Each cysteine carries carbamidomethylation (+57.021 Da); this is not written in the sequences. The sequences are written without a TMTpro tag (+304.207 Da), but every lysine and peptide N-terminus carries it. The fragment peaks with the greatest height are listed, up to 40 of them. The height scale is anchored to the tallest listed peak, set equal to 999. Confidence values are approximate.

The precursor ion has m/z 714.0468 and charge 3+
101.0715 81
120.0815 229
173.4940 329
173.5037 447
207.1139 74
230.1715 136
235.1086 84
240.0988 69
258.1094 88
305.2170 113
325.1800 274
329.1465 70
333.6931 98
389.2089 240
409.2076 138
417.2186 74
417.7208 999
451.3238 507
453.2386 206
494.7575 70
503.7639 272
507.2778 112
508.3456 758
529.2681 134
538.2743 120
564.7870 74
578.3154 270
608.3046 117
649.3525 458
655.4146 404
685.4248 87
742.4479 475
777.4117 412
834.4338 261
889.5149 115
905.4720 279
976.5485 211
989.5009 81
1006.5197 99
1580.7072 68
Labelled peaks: [(101.0715, "Q immonium"), (120.0815, "F immonium"), (207.1139, "internal SF-CO"), (235.1086, "internal SF"), (258.1094, "internal DAA"), (305.2170, "tag ion"), (451.3238, "y1"), (507.2778, "b2"), (508.3456, "y2"), (578.3154, "b3"), (649.3525, "b4"), (655.4146, "y3"), (742.4479, "y4"), (777.4117, "b5"), (834.4338, "b6"), (889.5149, "y5"), (905.4720, "b7"), (976.5485, "y6"), (989.5009, "b8-NH3"), (1006.5197, "b8")]
Proposed sequence: SDAAQGATSASFSFGK
ID confidence: firm, 99%
Modifications: only the fixed ones
Formula: C81[13C]14H148N20[15N]4O31
Monoisotopic mass: 2139.1093 Da
Mass error: +4.3 ppm
Explained intensity: 56%
Protein match: Nuclear pore complex protein Nup50 (Nup50, Q9JIH2)
Residues: 258-273
Taxon: Mus musculus
Neutral mass: 2139.119 Da
Order not fixed by the main ion series: S1-D2, S9-A10

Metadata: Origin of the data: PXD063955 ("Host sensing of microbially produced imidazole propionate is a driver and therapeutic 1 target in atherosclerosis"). Sample origin: Mus musculus. Enzymatic digestion was performed using trypsin. MS/MS on Orbitrap Fusion, fragmentation by HCD.